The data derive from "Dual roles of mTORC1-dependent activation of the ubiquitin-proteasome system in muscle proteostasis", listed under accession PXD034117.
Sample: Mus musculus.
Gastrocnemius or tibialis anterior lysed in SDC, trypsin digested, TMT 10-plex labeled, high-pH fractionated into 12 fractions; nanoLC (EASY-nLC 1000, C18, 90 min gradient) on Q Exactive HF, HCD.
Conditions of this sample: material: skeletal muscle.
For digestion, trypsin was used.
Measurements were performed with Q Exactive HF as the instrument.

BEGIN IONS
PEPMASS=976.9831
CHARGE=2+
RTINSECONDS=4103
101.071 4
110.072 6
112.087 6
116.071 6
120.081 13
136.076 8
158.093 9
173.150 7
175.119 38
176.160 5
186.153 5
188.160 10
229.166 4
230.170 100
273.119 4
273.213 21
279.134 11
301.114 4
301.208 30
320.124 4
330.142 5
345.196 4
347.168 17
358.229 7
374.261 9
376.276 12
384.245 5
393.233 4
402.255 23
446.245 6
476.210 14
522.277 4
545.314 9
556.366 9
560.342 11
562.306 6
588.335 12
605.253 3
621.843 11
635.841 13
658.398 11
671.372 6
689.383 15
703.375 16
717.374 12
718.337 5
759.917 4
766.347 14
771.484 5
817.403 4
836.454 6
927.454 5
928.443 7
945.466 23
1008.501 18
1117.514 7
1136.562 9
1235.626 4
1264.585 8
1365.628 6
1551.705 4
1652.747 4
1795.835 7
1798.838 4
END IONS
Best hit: [TMT6plex]-ATWTFGDQVLEEGDR
Assignment confidence: 0.99
PTMs: a TMT 6/10/11-plex tag on the N-terminus
Molecular formula: C83[13C]4H130N21[15N]O29
Precursor error: +1.9 ppm
Explained intensity: 68%
Backbone bonds with an ion: 12 of 14
Protein: Titin (Ttn, A2ASS6)
Residues: 15215-15229
Protein's organism: Mus musculus
Precursor neutral mass: 1951.952 Da
Stretches of unproven order: G6-D7, G13-D14
Matched peaks: 175.119 (y1+), 347.168 (y3+), 476.210 (y4+), 605.253 (y5+), 718.337 (y6+), 817.403 (y7+), 945.466 (y8+), 1117.514 (y10+), 1264.585 (y11+), 1365.628 (y12+), 1551.705 (y13+), 1652.747 (y14+), 301.208 (b1+), 402.255 (b2+), 588.335 (b3+), 689.383 (b4+), 836.454 (b5+), 1008.501 (b7+), 1136.562 (b8+), 1235.626 (b9+), 158.093 (y1-NH3+), 273.119 (y2-NH3+), 330.142 (y3-NH3+), 927.454 (y8-H2O+), 928.443 (y8-NH3+), 384.245 (b2-H2O+), 671.372 (b4-H2O+), 273.213 (a1+), 374.261 (a2+), 560.342 (a3+), 301.114 (int. GDQ), 320.124 (int. FGD), 101.071 (immonium Q), 112.087 (immonium R-NH3), 120.081 (immonium F), 230.170 (whole tag)